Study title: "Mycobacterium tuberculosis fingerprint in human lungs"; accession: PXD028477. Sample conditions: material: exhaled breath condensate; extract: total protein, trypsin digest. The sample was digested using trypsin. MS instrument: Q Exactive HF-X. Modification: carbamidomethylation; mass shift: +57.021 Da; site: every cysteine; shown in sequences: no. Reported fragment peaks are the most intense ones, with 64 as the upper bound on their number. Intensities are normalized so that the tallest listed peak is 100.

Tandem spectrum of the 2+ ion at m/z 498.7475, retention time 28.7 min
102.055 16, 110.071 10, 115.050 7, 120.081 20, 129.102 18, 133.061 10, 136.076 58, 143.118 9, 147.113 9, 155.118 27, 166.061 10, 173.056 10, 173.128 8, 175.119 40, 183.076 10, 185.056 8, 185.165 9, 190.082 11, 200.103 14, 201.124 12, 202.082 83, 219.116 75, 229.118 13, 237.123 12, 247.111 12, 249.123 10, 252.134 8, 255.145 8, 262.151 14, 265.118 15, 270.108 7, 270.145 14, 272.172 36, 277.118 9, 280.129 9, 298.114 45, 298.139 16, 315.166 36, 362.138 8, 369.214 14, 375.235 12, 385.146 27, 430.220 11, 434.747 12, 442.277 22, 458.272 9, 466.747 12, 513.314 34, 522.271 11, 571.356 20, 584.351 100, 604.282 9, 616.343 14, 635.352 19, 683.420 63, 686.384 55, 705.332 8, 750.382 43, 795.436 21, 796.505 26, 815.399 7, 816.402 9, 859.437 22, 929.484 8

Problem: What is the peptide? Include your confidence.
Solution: M(+15.99)VDLM(+15.99)ISR
Estimated confidence: 99%

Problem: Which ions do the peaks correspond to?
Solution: y1 +R (175.119), y2 +S (262.151), y3 +I (375.235), y4 +M(+15.99) (522.271), y5 +L (635.352), y6 +D (750.382), b2 +M(+15.99)V (247.111), b3 +D (362.138), y4-CH4SO (458.272), y5-CH4SO (571.356), y6-CH4SO (686.384), b3-CH4SO (298.139), a2 (219.116), precursor-CH4SO++ (466.747)
Probable second peptide in the scan: SNLVAAGPIR, charge 2, m/z 499.29; its peaks: b2 (202.082), b3 (315.166), y4 (442.277), y5 (513.314), y6 (584.351), y7 (683.420), y8 (796.505)